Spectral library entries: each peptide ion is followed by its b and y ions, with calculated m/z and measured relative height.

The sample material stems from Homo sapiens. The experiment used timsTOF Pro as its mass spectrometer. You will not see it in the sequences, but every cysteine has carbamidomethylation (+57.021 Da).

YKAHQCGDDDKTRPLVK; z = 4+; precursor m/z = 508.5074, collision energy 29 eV
Mz:292.166; int:20; label:b2
Mz:363.203; int:52; label:b3
Mz:394.679; int:51; label:b6^2+
Mz:421.285; int:100; label:y7^2+
Mz:456.318; int:51; label:y4
Mz:478.798; int:43; label:y8^2+
Mz:480.703; int:60; label:b8^2+
Mz:500.262; int:9; label:b4
Mz:536.311; int:54; label:y9^2+
Mz:538.217; int:48; label:b9^2+
Mz:595.730; int:49; label:b10^2+
Mz:612.419; int:32; label:y5
Mz:622.336; int:50; label:y11^2+
Mz:702.351; int:69; label:y12^2+
Mz:713.467; int:31; label:y6
Mz:766.380; int:50; label:y13^2+
Mz:788.351; int:47; label:b6
Mz:788.352; int:34; label:b13^2+
Mz:834.910; int:27; label:y14^2+
Mz:836.878; int:21; label:b14^2+
Mz:841.562; int:29; label:y7
Mz:893.420; int:19; label:b15^2+
Mz:956.589; int:19; label:y8

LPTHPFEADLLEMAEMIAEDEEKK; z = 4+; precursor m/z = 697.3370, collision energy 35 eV
Mz:275.208; int:20; label:y2
Mz:312.192; int:42; label:b3
Mz:404.250; int:39; label:y3
Mz:424.703; int:39; label:y7^2+
Mz:481.245; int:19; label:y8^2+
Mz:504.743; int:36; label:b9^2+
Mz:533.293; int:35; label:y4
Mz:546.303; int:8; label:b5
Mz:546.766; int:39; label:y9^2+
Mz:561.285; int:56; label:b10^2+
Mz:646.806; int:100; label:y11^2+
Mz:648.320; int:18; label:y5
Mz:682.348; int:42; label:b12^2+
Mz:693.372; int:18; label:b6
Mz:712.326; int:36; label:y12^2+
Mz:747.869; int:56; label:b13^2+
Mz:776.847; int:29; label:y13^2+
Mz:777.362; int:59; label:y6
Mz:822.414; int:48; label:b7
Mz:833.389; int:17; label:y14^2+
Mz:848.400; int:52; label:y7
Mz:889.931; int:42; label:y15^2+
Mz:893.452; int:40; label:b8
Mz:961.484; int:38; label:y8
Mz:1008.479; int:16; label:b9
Mz:1092.524; int:8; label:y9
Mz:1121.563; int:34; label:b10
Mz:1127.524; int:19; label:b20^2+
Mz:1192.045; int:8; label:b21^2+
Mz:1221.567; int:17; label:y10
Mz:1292.604; int:40; label:y11

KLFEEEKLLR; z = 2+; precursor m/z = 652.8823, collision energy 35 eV
Mz:242.186; int:71; label:b2
Mz:288.203; int:66; label:y2
Mz:389.255; int:35; label:b3
Mz:401.287; int:95; label:y3
Mz:518.297; int:18; label:b4
Mz:647.340; int:27; label:b5
Mz:658.425; int:85; label:y5
Mz:776.383; int:12; label:b6
Mz:787.467; int:37; label:y6
Mz:904.477; int:52; label:b7
Mz:916.510; int:27; label:y7
Mz:1017.562; int:13; label:b8
Mz:1063.578; int:30; label:y8
Mz:1130.646; int:16; label:b9
Mz:1176.662; int:100; label:y9

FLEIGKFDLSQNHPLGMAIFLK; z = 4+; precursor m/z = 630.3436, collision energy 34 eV
Mz:260.197; int:50; label:y2
Mz:261.160; int:9; label:b2
Mz:390.202; int:55; label:b3
Mz:390.228; int:26; label:y7^2+
Mz:407.265; int:22; label:y3
Mz:446.770; int:67; label:y8^2+
Mz:495.296; int:43; label:y9^2+
Mz:503.286; int:35; label:b4
Mz:520.349; int:29; label:y4
Mz:591.386; int:22; label:y5
Mz:696.862; int:82; label:b12^2+
Mz:722.427; int:11; label:y6
Mz:728.392; int:24; label:y13^2+
Mz:779.448; int:31; label:y7
Mz:835.471; int:20; label:b7
Mz:842.448; int:47; label:y15^2+
Mz:870.459; int:87; label:b15^2+
Mz:892.532; int:25; label:y8
Mz:915.982; int:100; label:y16^2+
Mz:950.498; int:10; label:b8
Mz:964.490; int:18; label:b17^2+
Mz:980.030; int:46; label:y17^2+
Mz:989.585; int:52; label:y9
Mz:1008.540; int:35; label:y18^2+
Mz:1056.551; int:18; label:b19^2+
Mz:1240.687; int:23; label:y11

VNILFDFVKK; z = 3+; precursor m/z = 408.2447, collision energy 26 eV
Mz:214.119; int:61; label:b2
Mz:275.208; int:56; label:y2
Mz:374.276; int:45; label:y3
Mz:521.345; int:100; label:y4
Mz:636.372; int:67; label:y5
Mz:783.440; int:54; label:y6
Mz:896.524; int:41; label:y7

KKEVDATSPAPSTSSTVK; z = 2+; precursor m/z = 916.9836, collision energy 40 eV
Mz:257.197; int:29; label:b2
Mz:347.229; int:25; label:y3
Mz:386.240; int:79; label:b3
Mz:434.261; int:64; label:y4
Mz:485.308; int:83; label:b4
Mz:521.293; int:29; label:y5
Mz:600.335; int:100; label:b5
Mz:622.341; int:30; label:y6
Mz:671.372; int:75; label:b6
Mz:709.373; int:32; label:y7
Mz:772.420; int:56; label:b7
Mz:806.425; int:80; label:y8
Mz:859.452; int:37; label:b8
Mz:956.505; int:46; label:b9
Mz:974.515; int:67; label:y10
Mz:1027.542; int:58; label:b10
Mz:1061.547; int:49; label:y11
Mz:1162.595; int:81; label:y12
Mz:1233.632; int:48; label:y13
Mz:1447.728; int:13; label:y15

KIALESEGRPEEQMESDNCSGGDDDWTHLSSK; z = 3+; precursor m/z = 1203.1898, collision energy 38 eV
Mz:555.350; int:7; label:b5
Mz:571.320; int:10; label:y5
Mz:702.805; int:4; label:y13^2+
Mz:858.447; int:4; label:y7
Mz:965.447; int:2; label:b17^2+
Mz:1088.501; int:4; label:y9
Mz:1102.483; int:5; label:b19^2+
Mz:1174.510; int:8; label:b21^2+
Mz:1199.463; int:1; label:y21^2+
Mz:1203.528; int:100; label:y10
Mz:1317.571; int:1; label:y12
Mz:1587.654; int:3; label:b28^2+
Mz:1678.676; int:3; label:y15
Mz:1683.692; int:10; label:y30^2+

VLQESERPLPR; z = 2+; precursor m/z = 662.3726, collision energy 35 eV
Mz:272.172; int:16; label:y2
Mz:341.218; int:100; label:b3
Mz:482.309; int:92; label:y4
Mz:638.410; int:38; label:y5
Mz:854.484; int:49; label:y7
Mz:1052.573; int:84; label:b9

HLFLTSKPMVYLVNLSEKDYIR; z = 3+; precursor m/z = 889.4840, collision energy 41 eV
Mz:251.150; int:67; label:b2
Mz:398.219; int:93; label:b3
Mz:451.266; int:51; label:y3
Mz:511.303; int:66; label:b4
Mz:528.289; int:100; label:b9^2+
Mz:566.293; int:55; label:y4
Mz:569.299; int:93; label:y9^2+
Mz:577.823; int:47; label:b10^2+
Mz:612.350; int:33; label:b5
Mz:618.833; int:53; label:y10^2+
Mz:659.355; int:96; label:b11^2+
Mz:675.375; int:49; label:y11^2+
Mz:694.388; int:13; label:y5
Mz:699.382; int:29; label:b6
Mz:715.897; int:40; label:b12^2+
Mz:756.906; int:65; label:y12^2+
Mz:765.431; int:75; label:b13^2+
Mz:806.441; int:88; label:y13^2+
Mz:822.453; int:33; label:b14^2+
Mz:823.431; int:49; label:y6
Mz:827.477; int:12; label:b7
Mz:910.463; int:78; label:y7
Mz:920.487; int:31; label:y15^2+
Mz:922.511; int:12; label:b16^2+
Mz:1023.547; int:33; label:y8
Mz:1028.051; int:29; label:y17^2+
Mz:1078.575; int:49; label:y18^2+
Mz:1135.117; int:39; label:y19^2+
Mz:1137.590; int:24; label:y9
Mz:1154.639; int:13; label:b10
Mz:1190.125; int:46; label:b20^2+
Mz:1208.651; int:41; label:y20^2+
Mz:1265.193; int:95; label:y21^2+
Mz:1430.786; int:51; label:b12

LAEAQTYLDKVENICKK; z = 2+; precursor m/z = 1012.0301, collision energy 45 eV
Mz:275.208; int:58; label:y2
Mz:314.171; int:66; label:b3
Mz:385.208; int:100; label:b4
Mz:435.238; int:70; label:y3
Mz:513.267; int:13; label:b5
Mz:548.323; int:41; label:y4
Mz:662.365; int:30; label:y5
Mz:777.378; int:47; label:b7
Mz:791.408; int:13; label:y6
Mz:1005.489; int:13; label:b9
Mz:1133.598; int:43; label:y9
Mz:1409.746; int:28; label:y11
Mz:1510.793; int:50; label:y12

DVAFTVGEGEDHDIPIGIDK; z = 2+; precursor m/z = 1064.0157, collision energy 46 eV
Mz:286.140; int:15; label:b3
Mz:432.245; int:39; label:y4
Mz:633.324; int:85; label:b6
Mz:642.382; int:100; label:y6
Mz:870.493; int:33; label:y8

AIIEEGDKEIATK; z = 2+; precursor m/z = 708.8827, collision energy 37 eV
Mz:248.160; int:37; label:y2
Mz:298.213; int:100; label:b3
Mz:319.198; int:49; label:y3
Mz:427.255; int:41; label:b4
Mz:432.282; int:19; label:y4
Mz:556.298; int:36; label:b5
Mz:561.324; int:37; label:y5
Mz:613.319; int:26; label:b6
Mz:689.419; int:46; label:y6
Mz:728.346; int:35; label:b7
Mz:804.446; int:22; label:y7
Mz:861.468; int:46; label:y8
Mz:985.484; int:15; label:b9
Mz:990.510; int:47; label:y9
Mz:1098.568; int:24; label:b10
Mz:1119.553; int:55; label:y10
Mz:1169.605; int:28; label:b11
Mz:1232.637; int:13; label:y11